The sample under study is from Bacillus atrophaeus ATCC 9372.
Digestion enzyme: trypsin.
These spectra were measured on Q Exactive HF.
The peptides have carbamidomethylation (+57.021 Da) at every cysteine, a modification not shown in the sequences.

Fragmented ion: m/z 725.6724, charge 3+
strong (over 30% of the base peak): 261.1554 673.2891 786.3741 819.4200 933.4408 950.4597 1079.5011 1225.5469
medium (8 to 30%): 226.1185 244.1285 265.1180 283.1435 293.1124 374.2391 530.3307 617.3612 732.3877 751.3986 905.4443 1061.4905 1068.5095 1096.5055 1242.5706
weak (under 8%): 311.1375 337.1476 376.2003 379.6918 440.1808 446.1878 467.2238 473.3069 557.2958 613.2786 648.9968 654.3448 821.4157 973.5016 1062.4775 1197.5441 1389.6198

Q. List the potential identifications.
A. TREGNDLFYEMSDSGVINK - 0.99

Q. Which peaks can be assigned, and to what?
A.
y2-NH3	244.1285
y2	261.1554
int(YE-CO)	265.1180
int(FY-CO)	283.1435
int(YE)	293.1124
int(FY)	311.1375
b6++	337.1476
y3	374.2391
int(FYE)	440.1808
b8++	467.2238
y4	473.3069
y5	530.3307
b10++	613.2786
y6	617.3612
b6	673.2891
y7	732.3877
b7	786.3741
y8	819.4200
a8	905.4443
b8	933.4408
y9	950.4597
y10-H2O	1061.4905
y10-NH3	1062.4775
a9	1068.5095
y10	1079.5011
b9	1096.5055
a10	1197.5441
b10	1225.5469
y11	1242.5706

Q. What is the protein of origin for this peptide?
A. ATP synthase subunit beta (atpD, A0ABM5M1Y4), residues 192 to 210.

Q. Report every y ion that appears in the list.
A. y2, y3, y4, y5, y6, y7, y8, y9, y10 and y11.

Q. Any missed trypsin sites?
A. After R2; 1 in total.